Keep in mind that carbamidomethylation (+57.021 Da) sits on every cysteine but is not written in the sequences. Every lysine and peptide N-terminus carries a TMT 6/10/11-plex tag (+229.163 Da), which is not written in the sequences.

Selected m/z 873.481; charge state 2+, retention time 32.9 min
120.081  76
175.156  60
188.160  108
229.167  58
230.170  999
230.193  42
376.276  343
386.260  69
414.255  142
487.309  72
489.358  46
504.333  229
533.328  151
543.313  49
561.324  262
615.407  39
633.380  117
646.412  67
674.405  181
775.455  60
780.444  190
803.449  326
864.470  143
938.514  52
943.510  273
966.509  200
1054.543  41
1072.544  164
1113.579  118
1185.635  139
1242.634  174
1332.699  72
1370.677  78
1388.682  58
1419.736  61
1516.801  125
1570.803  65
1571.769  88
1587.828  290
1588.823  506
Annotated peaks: 120.081 is imm. F, 230.170 is cleaved tag, 376.276 is y1, 386.260 is a2, 414.255 is b2, 487.309 is y2-17, 504.333 is y2, 533.328 is a3, 543.313 is b3-18, 561.324 is b3, 633.380 is y3, 646.412 is a4, 674.405 is b4, 775.455 is a5, 780.444 is y4, 803.449 is b5, 864.470 is precursor-18^2+, 938.514 is a6, 943.510 is y5, 966.509 is b6, 1054.543 is y6-18, 1072.544 is y6, 1113.579 is b7, 1185.635 is y7, 1242.634 is b8, 1332.699 is y8, 1370.677 is b9, 1419.736 is y9
Proposed peptide: PSFLEYFEQK (prob. 99%)
Molecular formula: C78[13C]8H126N14[15N]2O22
Calculated monoisotopic mass: 1744.9442 Da
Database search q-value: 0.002
Organism: Gallus gallus
Order not shown by the fragments: none

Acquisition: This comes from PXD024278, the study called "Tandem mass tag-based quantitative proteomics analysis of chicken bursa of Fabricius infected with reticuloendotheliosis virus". Organism: Gallus gallus. Conditions of this sample: strain: specific-pathogen-free chicken; material: bursa of Fabricius; fraction: 5. Digested with trypsin. Peptides were fragmented with HCD and the spectra were recorded on Q Exactive Plus.